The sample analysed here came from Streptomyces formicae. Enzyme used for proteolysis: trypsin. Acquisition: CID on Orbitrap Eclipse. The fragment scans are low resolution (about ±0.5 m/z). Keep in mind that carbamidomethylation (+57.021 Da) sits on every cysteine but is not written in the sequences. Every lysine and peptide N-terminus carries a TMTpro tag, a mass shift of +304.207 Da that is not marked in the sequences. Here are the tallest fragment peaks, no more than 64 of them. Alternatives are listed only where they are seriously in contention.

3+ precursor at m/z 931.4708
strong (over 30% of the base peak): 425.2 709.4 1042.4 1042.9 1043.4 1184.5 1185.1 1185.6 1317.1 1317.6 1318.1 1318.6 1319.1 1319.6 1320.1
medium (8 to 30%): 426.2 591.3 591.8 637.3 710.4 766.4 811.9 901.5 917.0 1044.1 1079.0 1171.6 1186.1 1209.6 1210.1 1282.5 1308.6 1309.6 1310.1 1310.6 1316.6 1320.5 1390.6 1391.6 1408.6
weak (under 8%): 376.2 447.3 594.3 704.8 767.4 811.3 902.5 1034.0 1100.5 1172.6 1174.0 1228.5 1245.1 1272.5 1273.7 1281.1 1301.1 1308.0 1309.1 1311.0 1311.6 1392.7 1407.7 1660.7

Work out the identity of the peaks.
425.2 y3 +SYR, 637.3 y5 +PD, 591.3 y10++, 1407.7 y12 +PE, 704.8 y12++, 811.9 y14++ +TL, 1042.9 y18++, 376.2 b1 +A, 447.3 b2 +A, 594.3 b3 +F, 709.4 b4 +D, 766.4 b5 +G, 1171.6 b8 +YLE, 1272.5 b9 +T, 1079.0 b17++, 1185.1 b19++ +PD, 1310.1 b21++ +SY, 901.5 a6, 426.2 y3 isotope, 710.4 b4 isotope, 767.4 b5 isotope, 1172.6 b8 isotope

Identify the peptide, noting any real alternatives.
AAFDGYLETLPESSLTRPDSYR
Confidence in the match: 0.99